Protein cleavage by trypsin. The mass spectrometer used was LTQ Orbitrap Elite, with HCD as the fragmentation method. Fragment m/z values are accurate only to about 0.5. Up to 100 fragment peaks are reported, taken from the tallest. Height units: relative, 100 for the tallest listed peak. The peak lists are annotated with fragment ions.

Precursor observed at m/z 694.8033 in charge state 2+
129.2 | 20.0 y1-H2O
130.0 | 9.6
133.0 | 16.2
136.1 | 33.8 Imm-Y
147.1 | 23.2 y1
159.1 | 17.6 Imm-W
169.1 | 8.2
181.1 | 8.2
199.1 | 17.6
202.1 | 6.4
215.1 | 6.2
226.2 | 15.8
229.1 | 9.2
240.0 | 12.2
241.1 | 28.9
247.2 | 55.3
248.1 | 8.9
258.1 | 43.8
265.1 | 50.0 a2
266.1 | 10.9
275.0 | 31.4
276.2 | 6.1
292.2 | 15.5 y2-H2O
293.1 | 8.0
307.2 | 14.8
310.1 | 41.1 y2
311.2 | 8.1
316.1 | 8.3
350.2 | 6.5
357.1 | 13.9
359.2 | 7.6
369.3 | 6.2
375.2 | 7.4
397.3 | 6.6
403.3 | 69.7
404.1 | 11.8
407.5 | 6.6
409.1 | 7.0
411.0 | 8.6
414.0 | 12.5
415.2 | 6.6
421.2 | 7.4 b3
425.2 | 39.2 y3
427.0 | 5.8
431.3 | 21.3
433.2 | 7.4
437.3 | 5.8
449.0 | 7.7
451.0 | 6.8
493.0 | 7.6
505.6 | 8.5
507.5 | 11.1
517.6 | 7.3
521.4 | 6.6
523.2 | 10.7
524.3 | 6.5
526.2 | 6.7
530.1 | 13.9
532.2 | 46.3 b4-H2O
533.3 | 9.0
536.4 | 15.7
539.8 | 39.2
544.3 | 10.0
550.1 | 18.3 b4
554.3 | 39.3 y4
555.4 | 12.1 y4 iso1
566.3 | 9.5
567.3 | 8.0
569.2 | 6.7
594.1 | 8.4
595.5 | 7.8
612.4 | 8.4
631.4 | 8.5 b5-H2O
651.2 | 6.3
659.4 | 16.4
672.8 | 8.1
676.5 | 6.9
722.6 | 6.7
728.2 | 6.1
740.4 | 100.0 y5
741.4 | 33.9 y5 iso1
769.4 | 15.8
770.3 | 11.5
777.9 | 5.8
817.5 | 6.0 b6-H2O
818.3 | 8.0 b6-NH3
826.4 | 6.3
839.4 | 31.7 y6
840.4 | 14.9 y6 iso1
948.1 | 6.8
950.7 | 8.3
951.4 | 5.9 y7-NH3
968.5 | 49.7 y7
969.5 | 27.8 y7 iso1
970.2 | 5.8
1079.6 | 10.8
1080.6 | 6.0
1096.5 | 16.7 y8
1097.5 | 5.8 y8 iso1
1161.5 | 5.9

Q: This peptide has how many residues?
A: 10 residues in total.

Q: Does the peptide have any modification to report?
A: No, there is none to report.

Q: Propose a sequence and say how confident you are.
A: EYQEVWEDYK - near certain

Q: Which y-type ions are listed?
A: y1, y2, y3, y4, y5, y6, y7 and y8.

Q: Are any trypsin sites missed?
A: There are none.

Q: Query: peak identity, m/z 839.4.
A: The ion y6 gives the peak at m/z 839.4; it corresponds to the last 6 residues (VWEDYK), charge 1+.